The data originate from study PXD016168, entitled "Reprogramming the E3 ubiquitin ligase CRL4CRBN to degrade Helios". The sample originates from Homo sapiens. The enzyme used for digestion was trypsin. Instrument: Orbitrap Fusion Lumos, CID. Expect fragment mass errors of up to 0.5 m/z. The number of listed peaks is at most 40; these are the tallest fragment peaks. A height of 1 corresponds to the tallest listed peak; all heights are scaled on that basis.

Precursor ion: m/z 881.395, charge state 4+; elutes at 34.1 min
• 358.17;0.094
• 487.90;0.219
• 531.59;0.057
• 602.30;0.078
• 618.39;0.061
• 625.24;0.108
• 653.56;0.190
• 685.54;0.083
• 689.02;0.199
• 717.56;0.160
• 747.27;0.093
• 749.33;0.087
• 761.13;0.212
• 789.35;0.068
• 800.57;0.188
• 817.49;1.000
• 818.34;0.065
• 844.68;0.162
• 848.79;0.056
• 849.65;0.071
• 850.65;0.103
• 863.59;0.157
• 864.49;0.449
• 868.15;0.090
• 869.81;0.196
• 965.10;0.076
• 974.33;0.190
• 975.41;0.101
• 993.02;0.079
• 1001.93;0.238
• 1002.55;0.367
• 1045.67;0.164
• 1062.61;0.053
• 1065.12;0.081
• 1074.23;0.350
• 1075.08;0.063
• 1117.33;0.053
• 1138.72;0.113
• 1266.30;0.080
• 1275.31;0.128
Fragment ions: 487.90 is y10²⁺ | 1001.93 is y20²⁺ | 1045.67 is y21²⁺ +S | 1074.23 is y22²⁺ +G | 358.17 is b1 +[TMT6plex]-Q | 1062.61 is b8 | 653.56 is b11²⁺ +DAG | 689.02 is b12²⁺ +A | 717.56 is b13²⁺ +G | 761.13 is b14²⁺ +S | 1275.31 is b24²⁺ | 993.02 is y20-H2O²⁺ | 1065.12 is y22-H2O²⁺ | 965.10 is b18-H2O²⁺ | 1266.30 is b24-H2O²⁺ | 974.33 is y10 or b18²⁺
Peptide: [TMT6plex]-QPGSTAQYDAGAGSPEAEPTDSDSPPSSSADASR [60%]
Neutral mass: 3521.551 Da